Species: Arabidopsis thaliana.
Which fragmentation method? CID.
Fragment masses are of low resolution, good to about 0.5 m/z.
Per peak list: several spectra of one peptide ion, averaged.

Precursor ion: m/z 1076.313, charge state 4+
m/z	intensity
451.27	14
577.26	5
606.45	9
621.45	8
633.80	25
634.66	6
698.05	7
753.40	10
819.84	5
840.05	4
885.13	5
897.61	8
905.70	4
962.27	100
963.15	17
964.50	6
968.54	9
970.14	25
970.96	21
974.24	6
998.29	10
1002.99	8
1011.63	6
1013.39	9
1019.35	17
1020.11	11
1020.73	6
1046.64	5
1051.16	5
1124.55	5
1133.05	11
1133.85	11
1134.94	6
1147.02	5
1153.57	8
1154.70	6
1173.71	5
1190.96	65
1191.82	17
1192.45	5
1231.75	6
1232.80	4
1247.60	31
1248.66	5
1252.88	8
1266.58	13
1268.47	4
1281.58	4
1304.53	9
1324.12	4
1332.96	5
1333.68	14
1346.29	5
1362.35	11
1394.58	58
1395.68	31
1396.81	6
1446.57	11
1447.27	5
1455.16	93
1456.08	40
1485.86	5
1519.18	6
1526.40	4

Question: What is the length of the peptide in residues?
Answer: 35 residues long.

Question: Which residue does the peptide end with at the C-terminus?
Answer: Lysine (K)

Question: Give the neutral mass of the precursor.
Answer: 4301.223 Da, calculated as (m/z − 1.00728) × 4.

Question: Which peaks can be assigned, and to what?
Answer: 451.27 [y1 +K(itraq8)]; 621.45 [y3 +GL]; 897.61 [y5 +FE]; 1190.96 [y20^2+]; 1247.60 [y21^2+ +I]; 1304.53 [y22^2+ +N]; 1332.96 [y23^2+ +G]; 1455.16 [y25^2+ +PF]; 606.45 [b3 +(itraq8)-DGE]; 753.40 [b4 +F]; 968.54 [b6 +SQ]; 1153.57 [b8 +GQ]; 1266.58 [b9 +L]; 633.80 [b9^2+]; 1394.58 [b10 +Q]; 962.27 [b15^2+]; 1019.35 [y17^2+ or b16^2+]; 1133.05 [y19^2+ or b18^2+]; 1252.88 [b21^2+ or y9]; 1154.70 [b8 13C]; 1395.68 [b10 13C]

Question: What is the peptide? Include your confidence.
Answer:
1. (itraq8)-DGEFSQGQLQPFGNIDINPAAGVLNYGQGLFEGLK(itraq8) (near certain, 99%)